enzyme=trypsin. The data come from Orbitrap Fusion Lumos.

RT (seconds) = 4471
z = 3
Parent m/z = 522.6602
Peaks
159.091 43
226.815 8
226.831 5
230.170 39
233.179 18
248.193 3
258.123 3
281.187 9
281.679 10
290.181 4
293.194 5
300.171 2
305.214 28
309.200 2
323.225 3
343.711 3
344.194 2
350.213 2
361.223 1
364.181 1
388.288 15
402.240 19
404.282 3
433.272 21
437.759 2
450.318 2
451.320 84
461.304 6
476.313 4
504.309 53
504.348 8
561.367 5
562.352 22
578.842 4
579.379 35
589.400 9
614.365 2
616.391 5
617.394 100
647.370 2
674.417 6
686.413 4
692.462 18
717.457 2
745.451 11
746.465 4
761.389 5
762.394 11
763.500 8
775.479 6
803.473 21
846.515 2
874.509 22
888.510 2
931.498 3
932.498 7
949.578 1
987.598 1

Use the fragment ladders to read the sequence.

At charge 3+, a precursor m/z of 522.6602 gives a neutral mass of 1564.959 Da.

y series from the C-terminal end, starting value H2O + H+ (19.018):
y1 451.320: +432.302 = K(+304.21)
y2 579.379: +128.059 = Q
y3 692.462: +113.083 = L/I
y4 763.500: +71.038 = A
y5 949.578: +186.078 = W
MH+ minus the last y ion: 616.39 = an open gap

From a start of one proton (1.007), the b ions read from the N-terminal end:
b1 433.272: +432.265 = Q with the terminal +304.21
b2 504.309: +71.037 = A
b3 617.394: +113.085 = L/I
b4 803.473: +186.079 = W
b5 874.509: +71.036 = A
b6 987.598: +113.089 = L/I
From the last b ion to the whole peptide (MH+, less water): 560.36 = possibly K(+304.21) + Q (order not shown)

Peptide matched to the spectrum: [TMTpro]-QALWALQK[TMTpro], computed mass 1564.959 Da. These steps cannot tell L from I.

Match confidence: 0.99
Peak annotations: Imm-W at 159.09, int(WA) at 258.12, y2-17^2+ at 281.68, int(LW) at 300.17, whole tag at 305.21, b1 at 433.27, y1 at 451.32, a2 at 476.31, b2 at 504.31, y2-18 at 561.37, y2-17 at 562.35, y2 at 579.38, a3 at 589.40, b3 at 617.39, y3 at 692.46, y4 at 763.50, a4 at 775.48, b4 at 803.47, a5 at 846.52, b5 at 874.51, y5 at 949.58, b6 at 987.60